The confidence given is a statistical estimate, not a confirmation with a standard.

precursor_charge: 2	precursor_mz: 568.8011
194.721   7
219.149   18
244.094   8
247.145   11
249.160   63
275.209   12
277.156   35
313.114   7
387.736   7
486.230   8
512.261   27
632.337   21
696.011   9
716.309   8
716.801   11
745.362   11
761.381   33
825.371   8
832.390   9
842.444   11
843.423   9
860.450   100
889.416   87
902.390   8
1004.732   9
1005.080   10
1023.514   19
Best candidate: LYVENQDKK
Confidence: 99%
PTMs: none | Formula: C50H81N13O17 | Theoretical neutral mass: 1135.5873 Da | Backbone bonds with an ion: 5 of 8 | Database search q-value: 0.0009
Identified fragments:
860.450 y7
249.160 a2
277.156 b2
761.381 y6
512.261 y8++
632.337 y5
1023.514 y8
275.209 y2
842.444 y7-H2O
843.423 y7-NH3
244.094 int EN
486.230 int NQDK

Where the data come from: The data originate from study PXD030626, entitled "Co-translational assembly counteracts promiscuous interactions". Origin (species): Saccharomyces cerevisiae. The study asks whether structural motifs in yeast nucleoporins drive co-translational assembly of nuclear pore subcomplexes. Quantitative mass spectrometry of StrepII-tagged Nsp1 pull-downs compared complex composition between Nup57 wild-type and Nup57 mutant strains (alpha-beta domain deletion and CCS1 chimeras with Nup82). Conditions of this sample: material: affinity pull-down eluate. Protein cleavage by trypsin. The mass spectrometer used for acquisition was Orbitrap Fusion Lumos. These are deconvoluted peaks, so an ion of higher charge, the precursor included, can appear at its 1+ m/z.